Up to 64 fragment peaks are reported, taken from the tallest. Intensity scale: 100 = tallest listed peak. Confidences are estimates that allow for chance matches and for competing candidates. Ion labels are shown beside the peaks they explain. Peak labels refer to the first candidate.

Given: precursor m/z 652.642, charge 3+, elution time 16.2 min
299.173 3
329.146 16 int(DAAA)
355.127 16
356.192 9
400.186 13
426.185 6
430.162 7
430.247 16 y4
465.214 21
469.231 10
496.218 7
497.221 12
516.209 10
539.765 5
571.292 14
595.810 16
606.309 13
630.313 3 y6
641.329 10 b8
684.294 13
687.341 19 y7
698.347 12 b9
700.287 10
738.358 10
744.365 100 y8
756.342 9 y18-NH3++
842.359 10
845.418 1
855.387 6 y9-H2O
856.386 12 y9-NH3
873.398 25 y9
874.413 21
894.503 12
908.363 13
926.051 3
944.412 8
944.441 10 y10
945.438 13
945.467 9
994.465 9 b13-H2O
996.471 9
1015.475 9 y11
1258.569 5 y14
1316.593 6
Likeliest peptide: AVDAAAAAGDGAAAEGGAEAPSR - 90%
Modified residues: none | Chemical formula: C78H126N26O33 | Calculated mass: 1954.8981 Da | Intensity explained: 46% | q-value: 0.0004 | From protein: Uncharacterized protein (CHLRE_10g455250v5, A0A2K3DBG6) | Protein positions: 254-276 | Organism: Chlamydomonas reinhardtii | Residues the ladder does not order: A1-A8, D10-A12, A18-E19, A20-R23

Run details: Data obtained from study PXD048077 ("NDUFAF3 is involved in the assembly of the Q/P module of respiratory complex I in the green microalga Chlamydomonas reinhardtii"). Sampled organism(s): Chlamydomonas reinhardtii. The study asks how mitochondrial complex I, including the ferredoxin bridge and carbonic anhydrase domain, is assembled in Chlamydomonas reinhardtii, focusing on the assembly factor NDUFAF3. Mitochondria from a strain with C-terminally 3xFLAG-tagged NDUFAF3 were used for anti-FLAG immunoprecipitations, compared with wild-type mitochondria. Protein G immunoprecipitations with or without TYKY antibodies were also run, and interacting proteins were identified by mass spectrometry. Sample conditions: material: purified mitochondria; extract: immunoprecipitation eluate. The peptides result from digestion with trypsin. The spectra were recorded on Q Exactive.